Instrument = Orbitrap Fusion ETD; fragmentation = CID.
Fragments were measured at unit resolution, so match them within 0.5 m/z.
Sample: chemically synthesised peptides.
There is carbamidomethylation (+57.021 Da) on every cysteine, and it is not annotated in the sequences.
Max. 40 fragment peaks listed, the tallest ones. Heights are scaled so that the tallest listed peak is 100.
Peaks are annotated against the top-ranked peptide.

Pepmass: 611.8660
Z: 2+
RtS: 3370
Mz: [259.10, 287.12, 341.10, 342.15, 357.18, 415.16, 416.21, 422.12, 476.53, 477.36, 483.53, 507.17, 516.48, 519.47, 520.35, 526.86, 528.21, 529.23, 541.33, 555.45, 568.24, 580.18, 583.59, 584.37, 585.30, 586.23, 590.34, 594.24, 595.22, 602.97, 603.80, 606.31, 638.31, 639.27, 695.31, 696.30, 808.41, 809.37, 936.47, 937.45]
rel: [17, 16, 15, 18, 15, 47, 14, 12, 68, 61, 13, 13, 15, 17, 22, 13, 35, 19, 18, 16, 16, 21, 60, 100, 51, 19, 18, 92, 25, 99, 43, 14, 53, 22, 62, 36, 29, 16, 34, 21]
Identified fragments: 357.18 = y3; 541.33 = y5; 638.31 = y6; 695.31 = y7; 808.41 = y8; 936.47 = y9; 287.12 = b2; 415.16 = b3; 528.21 = b4; 568.24 = b5-NH3; 259.10 = a2; 602.97 = parent-H2O++; 416.21 = b3 iso1; 639.27 = y6 iso1; 696.30 = y7 iso1; 809.37 = y8 iso1; 937.45 = y9 iso1
Best candidate: (+26)-LFQLGPPSPLK, 75%
Observed mass: 1221.717 Da